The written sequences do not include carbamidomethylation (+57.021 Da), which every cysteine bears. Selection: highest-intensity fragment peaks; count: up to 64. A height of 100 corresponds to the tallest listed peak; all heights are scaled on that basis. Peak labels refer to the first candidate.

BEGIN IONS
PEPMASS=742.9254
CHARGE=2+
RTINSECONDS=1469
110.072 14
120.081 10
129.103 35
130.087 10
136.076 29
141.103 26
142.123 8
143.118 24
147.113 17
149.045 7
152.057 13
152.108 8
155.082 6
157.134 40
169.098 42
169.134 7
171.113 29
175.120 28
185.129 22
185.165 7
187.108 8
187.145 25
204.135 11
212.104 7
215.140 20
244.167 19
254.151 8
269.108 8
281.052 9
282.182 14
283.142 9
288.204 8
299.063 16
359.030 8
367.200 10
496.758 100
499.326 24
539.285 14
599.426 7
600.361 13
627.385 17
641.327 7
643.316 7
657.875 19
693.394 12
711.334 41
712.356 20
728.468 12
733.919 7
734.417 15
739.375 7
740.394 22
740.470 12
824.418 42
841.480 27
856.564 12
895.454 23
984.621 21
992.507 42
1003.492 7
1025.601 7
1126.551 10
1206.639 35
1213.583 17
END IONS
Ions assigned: y1 +R at 175.120, y2 +I at 288.204, y5 +VLV at 599.426, y6 +E at 728.468, y7 +K at 856.564, y9 +GA at 984.621, y11^2 +NT at 600.361, y12^2 +D at 657.875, y13^2 +A at 693.394, b2 +VA at 171.113, b8-H2O at 739.375, a2 at 143.118, precursor-H2O^2 at 733.919, precursor-NH3^2 at 734.417
Suggested sequence: VADNTGAKEVLVIR 0.99
Modifications: none
Elemental formula: C64H113N19O21
Calculated mass: 1483.8358 Da
Share of listed intensity explained: 18%
Bond coverage: 9 of 13
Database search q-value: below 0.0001
Measured neutral mass: 1483.836 Da

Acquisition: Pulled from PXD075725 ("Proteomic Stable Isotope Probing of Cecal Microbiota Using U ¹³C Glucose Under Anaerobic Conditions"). Proteins extracted from anaerobic cultures, FASP trypsin digestion (30 kDa filters), desalted; 1 µg peptides on XSelect CSH C18 nanoLC, 90 min gradient, Orbitrap Fusion DDA, HCD MS2 at 30,000 resolution, 5 m/z isolation window. Sample conditions: organism: mouse cecal microbiota; treatment: 100% U-13C glucose labelling; medium: deoxygenated M9 medium with 0.3 g/L sodium thioglycolate; setting: anaerobic incubation. Protease: trypsin. Recorded with HCD fragmentation (instrument: Orbitrap Fusion Lumos).